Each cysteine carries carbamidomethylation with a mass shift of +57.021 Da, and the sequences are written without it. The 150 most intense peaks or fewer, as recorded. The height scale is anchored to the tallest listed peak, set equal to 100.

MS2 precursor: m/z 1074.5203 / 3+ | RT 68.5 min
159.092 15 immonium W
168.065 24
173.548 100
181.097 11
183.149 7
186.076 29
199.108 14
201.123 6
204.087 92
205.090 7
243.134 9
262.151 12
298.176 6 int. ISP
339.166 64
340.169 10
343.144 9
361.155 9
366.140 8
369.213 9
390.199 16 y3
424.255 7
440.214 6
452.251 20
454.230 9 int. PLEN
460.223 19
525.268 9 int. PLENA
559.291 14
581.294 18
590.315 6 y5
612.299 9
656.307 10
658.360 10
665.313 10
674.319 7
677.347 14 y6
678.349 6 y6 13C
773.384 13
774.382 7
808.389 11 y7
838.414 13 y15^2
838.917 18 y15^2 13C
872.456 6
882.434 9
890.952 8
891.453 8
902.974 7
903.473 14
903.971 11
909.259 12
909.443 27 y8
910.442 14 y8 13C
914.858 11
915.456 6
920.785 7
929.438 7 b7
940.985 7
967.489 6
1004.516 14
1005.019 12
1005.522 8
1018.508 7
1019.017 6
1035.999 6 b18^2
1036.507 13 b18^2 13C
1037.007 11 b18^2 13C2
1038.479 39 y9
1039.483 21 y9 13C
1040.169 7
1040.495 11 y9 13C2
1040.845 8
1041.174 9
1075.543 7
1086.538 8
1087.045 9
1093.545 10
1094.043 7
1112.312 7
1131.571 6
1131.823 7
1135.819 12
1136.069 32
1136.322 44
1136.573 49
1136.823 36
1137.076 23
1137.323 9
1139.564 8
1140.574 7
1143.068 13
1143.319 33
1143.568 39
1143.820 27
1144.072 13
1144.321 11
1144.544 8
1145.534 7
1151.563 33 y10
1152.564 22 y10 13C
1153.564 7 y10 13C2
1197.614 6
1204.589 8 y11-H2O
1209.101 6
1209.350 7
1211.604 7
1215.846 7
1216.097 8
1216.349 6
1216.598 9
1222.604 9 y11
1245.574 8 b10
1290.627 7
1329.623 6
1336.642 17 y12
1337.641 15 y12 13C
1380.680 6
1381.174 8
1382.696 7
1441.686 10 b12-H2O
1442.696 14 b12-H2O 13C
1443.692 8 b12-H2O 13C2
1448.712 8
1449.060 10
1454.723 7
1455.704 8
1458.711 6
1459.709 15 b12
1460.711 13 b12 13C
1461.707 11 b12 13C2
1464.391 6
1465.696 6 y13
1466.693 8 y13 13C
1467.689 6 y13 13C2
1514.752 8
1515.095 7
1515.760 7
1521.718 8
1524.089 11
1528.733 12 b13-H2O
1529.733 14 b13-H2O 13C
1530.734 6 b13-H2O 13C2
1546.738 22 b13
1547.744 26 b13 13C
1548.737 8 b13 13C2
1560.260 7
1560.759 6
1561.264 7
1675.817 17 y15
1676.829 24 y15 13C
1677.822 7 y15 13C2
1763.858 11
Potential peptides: {"WFEVVHMSQTTISPLENAIETMSTVNEK": "99%"}
Theoretical neutral mass: 3220.5421 Da
Share of listed intensity explained: 31%
From protein: Dedicator of cytokinesis protein 2 (Dock2, Q8C3J5)
Measured neutral mass: 3220.539 Da
Stretches of unproven order: W1-M7, S8-T10, T11-I12, P14-L15, T24-V25, N26-K28

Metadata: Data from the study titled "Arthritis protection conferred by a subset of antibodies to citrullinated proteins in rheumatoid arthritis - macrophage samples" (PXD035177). Source species: Mus musculus. Experimental condition: material: macrophage protein extract; treatment: LPS stimulation overnight; dose: 500 ng/ml LPS; extract: immunoprecipitation with biotinylated monoclonal antibody. Cleavage enzyme: trypsin. Spectra from Orbitrap Fusion Lumos, fragmentation method HCD.